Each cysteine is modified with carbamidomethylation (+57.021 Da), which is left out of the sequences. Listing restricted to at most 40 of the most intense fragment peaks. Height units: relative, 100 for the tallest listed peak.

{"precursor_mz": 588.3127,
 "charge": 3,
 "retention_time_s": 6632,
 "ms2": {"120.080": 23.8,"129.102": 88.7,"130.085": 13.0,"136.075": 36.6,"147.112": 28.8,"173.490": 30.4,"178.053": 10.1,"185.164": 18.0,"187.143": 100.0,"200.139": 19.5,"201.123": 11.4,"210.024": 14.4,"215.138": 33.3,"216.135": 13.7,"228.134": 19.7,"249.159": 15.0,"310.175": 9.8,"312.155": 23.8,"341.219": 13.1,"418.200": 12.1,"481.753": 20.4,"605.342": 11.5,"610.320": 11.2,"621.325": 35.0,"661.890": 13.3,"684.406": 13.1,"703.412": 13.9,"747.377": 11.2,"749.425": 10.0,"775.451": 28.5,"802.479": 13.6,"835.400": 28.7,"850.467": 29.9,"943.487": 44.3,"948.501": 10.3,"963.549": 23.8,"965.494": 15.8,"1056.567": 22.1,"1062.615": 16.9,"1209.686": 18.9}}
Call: TLESLYLGSN(deam)HISSIK (85%)
PTMs: deamidation on N10; Calculated monoisotopic mass: 1761.9149 Da; Precursor mass error: +0.8 ppm; Matched intensity: 42%; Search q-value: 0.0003; From protein: CD180 antigen (Cd180, Q62192); Neutral mass: 1761.916 Da; Order taken from the database: T1-L2, E3-L5, G8-N10, H11-I15
Annotated peaks: a2 (187.14), y1-H2O (129.10), y9 (943.49), Y immonium (136.08), b2 (215.14), y1 (147.11), y10 (1056.57), y6 (684.41), y1-NH3 (130.09), y11^2 (610.32)

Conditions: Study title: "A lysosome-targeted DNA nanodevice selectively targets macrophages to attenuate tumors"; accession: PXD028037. The biological material was derived from Mus musculus. The peptides come from proteins digested with trypsin. The peptide ions were fragmented by HCD; the mass spectrometer was Orbitrap Fusion Lumos.